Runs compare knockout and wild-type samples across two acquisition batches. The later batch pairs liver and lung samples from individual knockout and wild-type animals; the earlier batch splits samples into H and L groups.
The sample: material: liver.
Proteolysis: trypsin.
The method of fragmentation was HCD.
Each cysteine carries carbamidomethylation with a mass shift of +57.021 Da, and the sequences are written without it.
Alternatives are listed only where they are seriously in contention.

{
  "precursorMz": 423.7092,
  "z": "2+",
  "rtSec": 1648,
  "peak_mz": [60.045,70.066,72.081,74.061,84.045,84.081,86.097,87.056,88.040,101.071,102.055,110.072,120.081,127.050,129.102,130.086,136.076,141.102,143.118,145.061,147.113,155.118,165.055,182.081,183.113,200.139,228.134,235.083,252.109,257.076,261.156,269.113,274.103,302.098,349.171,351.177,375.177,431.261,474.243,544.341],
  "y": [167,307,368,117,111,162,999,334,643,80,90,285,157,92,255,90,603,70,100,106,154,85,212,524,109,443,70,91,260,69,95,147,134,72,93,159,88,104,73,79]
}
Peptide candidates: none found